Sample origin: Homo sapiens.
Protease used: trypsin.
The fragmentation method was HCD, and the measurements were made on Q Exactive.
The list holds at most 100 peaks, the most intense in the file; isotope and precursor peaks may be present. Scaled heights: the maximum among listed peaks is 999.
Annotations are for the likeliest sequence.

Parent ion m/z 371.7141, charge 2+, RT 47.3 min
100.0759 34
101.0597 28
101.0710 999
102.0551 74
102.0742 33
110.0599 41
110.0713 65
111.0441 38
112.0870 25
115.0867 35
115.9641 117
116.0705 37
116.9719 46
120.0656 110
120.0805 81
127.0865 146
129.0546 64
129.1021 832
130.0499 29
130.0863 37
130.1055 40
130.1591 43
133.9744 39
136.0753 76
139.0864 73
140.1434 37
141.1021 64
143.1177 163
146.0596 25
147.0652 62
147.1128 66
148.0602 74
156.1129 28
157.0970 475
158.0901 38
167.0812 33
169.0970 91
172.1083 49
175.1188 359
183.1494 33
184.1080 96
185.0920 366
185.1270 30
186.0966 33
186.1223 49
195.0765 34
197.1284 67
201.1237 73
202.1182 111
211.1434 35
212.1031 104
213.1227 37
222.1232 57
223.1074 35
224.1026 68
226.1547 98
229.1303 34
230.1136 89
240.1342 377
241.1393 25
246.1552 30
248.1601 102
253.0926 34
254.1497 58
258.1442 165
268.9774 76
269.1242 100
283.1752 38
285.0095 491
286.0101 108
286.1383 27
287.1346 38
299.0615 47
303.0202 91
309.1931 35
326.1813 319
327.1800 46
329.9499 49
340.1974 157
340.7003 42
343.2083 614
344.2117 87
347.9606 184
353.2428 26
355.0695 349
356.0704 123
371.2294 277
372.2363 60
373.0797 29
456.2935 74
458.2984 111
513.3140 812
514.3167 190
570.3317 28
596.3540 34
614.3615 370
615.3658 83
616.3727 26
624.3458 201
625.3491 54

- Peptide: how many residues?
  The peptide is 7 residues long.

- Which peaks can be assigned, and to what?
  175.1188 [y1 +R] | 246.1552 [y2 +A] | 343.2083 [y3 +P] | 456.2935 [y4 +I] | 513.3140 [y5 +G] | 614.3615 [y6 +T] | 230.1136 [b2 +(cam)-AT] | 287.1346 [b3 +G] | 158.0901 [y1-NH3] | 229.1303 [y2-NH3] | 326.1813 [y3-NH3] | 596.3540 [y6-H2O] | 212.1031 [b2-H2O] | 269.1242 [b3-H2O] | 101.0710 [a1] | 202.1182 [a2] | 112.0870 [Imm-R-NH3] | 102.0742 [a1 isotope] | 344.2117 [y3 isotope] | 514.3167 [y5 isotope] | 615.3658 [y6 isotope] | 616.3727 [y6 2nd isotope]

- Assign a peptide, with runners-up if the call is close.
  (cam)-ATGIPAR
Reliability: good

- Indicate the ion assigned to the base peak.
  m/z 101.0710 is labelled a1, which refers to the first residue (A), charge 1+, minus CO.

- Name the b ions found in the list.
  b2 and b3.

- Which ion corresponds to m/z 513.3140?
  m/z 513.3140 = y5; the last 5 residues (GIPAR), charge 1+.

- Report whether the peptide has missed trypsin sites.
  No missed cleavages.